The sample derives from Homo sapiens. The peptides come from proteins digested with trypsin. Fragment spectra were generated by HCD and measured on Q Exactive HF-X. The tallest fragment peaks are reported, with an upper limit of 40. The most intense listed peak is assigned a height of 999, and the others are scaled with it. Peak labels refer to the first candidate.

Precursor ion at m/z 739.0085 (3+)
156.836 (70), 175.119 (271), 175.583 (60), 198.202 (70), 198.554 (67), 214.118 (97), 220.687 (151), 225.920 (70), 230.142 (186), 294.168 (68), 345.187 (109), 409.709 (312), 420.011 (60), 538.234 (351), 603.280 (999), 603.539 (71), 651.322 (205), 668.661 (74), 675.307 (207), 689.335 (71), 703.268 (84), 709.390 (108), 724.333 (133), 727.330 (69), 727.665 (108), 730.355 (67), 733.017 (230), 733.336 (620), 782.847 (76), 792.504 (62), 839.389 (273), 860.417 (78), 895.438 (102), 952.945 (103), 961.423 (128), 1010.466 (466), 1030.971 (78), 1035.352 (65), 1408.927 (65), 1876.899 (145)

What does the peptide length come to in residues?
18 residues.

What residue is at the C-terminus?
R, arginine.

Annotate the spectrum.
{"175.12": "y1", "230.14": "y3++", "294.17": "b2", "345.19": "y5++", "409.71": "y6++", "538.23": "b4", "603.28": "y10++", "651.32": "b5", "730.36": "b6-H2O", "733.02": "prec-H2O+++", "733.34": "prec-NH3+++", "782.85": "y13++", "839.39": "y14++", "895.44": "b7", "961.42": "y16++", "1010.47": "b8", "1030.97": "y17-NH3++"}

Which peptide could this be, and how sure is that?
HREDIPFDGTNDETERQR (0.99)

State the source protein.
RWD domain-containing protein 2B (RWDD2B, P57060), residues 255 to 272.

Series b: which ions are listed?
b2, b4, b5, b7 and b8.

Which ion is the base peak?
m/z 603.280: y10++, the last 10 residues (GTNDETERQR), charge 2+.